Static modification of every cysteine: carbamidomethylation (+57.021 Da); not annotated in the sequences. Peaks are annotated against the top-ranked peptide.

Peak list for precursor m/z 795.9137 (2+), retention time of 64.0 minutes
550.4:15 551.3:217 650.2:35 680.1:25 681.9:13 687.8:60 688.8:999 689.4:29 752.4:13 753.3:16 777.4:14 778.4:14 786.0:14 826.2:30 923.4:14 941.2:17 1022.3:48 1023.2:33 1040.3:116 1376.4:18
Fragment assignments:
y4	551.3
y12^2	688.8
b9	941.2
b10 +V	1040.3
b10-H2O	1022.3
Assignment: TLPGGNQCIVPICR(+6.02)
Confidence: highly likely, 90%
Modified residues: a heavy SILAC label on R14 | Theoretical neutral mass: 1589.8113 Da | Matched intensity: 80% | Order taken from the database: T1-L2, P3-I9, P11-R14

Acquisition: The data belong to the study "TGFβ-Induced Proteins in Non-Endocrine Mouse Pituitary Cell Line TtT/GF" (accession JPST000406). Taxon: Mus musculus. The sample: strain: TtT/GF; material: cultured cells; silac mix: vehicle (light) and TGFβ (heavy); fraction: fraction 21. The digesting enzyme was trypsin. Mass spectrometer: LTQ Orbitrap. Expect fragment mass errors of up to 0.5 m/z.